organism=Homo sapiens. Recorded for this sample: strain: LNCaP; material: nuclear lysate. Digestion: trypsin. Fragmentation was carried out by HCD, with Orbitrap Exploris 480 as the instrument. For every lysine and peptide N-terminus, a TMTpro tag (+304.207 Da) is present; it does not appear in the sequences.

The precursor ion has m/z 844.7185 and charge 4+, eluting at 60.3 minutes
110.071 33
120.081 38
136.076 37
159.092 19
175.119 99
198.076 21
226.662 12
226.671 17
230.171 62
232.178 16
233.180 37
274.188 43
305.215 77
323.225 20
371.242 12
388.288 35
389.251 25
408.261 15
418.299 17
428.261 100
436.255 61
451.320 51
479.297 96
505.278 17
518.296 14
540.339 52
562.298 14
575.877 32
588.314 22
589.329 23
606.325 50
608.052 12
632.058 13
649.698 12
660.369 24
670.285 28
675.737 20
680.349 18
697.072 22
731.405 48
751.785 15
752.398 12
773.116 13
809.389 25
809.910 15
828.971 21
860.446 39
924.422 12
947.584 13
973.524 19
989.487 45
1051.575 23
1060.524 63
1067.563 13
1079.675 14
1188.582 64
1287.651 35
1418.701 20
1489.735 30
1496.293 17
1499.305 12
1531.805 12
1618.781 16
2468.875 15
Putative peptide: KNLDVM(ox)KEAMVQAEEAAAEITR
P(correct): 0.99
Formula: C126[13C]21H250N32[15N]6O46S2 | Monoisotopic mass: 3374.8359 Da | Matched intensity: 38% | From protein: Nucleolar protein 56 (NOP56, O00567) | Order taken from the database: K1-D4, V5-K7, I20-T21
Interpreted peaks: 175.119 is y1 | 305.215 is whole tag | 371.242 is y3-H2O | 389.251 is y3 | 518.296 is y4 | 540.339 is b4(2+) | 589.329 is y5 | 660.369 is y6 | 697.072 is b10(3+) | 731.405 is y7 | 860.446 is y8 | 989.487 is y9 | 1060.524 is y10 | 1079.675 is b4 | 1188.582 is y11 | 1287.651 is y12 | 1418.701 is y13 | 1489.735 is y14 | 1618.781 is y15